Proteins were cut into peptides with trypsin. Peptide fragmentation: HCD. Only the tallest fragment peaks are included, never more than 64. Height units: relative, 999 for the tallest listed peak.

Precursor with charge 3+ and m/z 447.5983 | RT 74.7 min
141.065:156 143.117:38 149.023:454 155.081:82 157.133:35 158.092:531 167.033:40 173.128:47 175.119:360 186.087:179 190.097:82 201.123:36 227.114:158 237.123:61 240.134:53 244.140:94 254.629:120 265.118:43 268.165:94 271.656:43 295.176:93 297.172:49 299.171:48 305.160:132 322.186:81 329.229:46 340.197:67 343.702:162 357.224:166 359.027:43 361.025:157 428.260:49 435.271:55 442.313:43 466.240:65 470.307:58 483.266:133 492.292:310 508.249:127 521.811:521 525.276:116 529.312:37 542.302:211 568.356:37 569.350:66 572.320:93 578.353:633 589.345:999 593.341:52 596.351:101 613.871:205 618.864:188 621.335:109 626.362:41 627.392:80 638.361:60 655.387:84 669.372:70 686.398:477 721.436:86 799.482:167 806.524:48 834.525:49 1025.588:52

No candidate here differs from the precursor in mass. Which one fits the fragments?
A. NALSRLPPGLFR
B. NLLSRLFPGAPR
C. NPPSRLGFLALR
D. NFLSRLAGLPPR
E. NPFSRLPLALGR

A, namely NALSRLPPGLFR. Matched b and y ions: 17 for A, 2 for B, 2 for C, 2 for D and 2 for E.

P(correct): 99%
Matched peaks: 155.08 [int. PG], 158.09 [a(2)], 173.13 [int. LS-CO], 175.12 [y(1)], 186.09 [b(2)], 201.12 [int. LS], 244.14 [int. SR], 268.17 [int. PGL], 271.66 [b(5)²⁺], 295.18 [y(5)²⁺], 299.17 [b(3)], 305.16 [y(2)-NH3], 322.19 [y(2)], 343.70 [y(6)²⁺], 357.22 [int. LSR], 428.26 [int. ALSR], 435.27 [y(3)], 470.31 [int. LSRL], 492.29 [y(4)], 521.81 [y(9)²⁺], 525.28 [b(5)-NH3], 542.30 [b(5)], 569.35 [y(10)-H2O²⁺], 572.32 [y(5)-NH3], 578.35 [y(10)²⁺], 589.35 [y(5)], 613.87 [y(11)²⁺], 627.39 [a(6)], 638.36 [b(6)-NH3], 655.39 [b(6)], 669.37 [y(6)-NH3], 686.40 [y(6)], 799.48 [y(7)], 1025.59 [y(9)-NH3]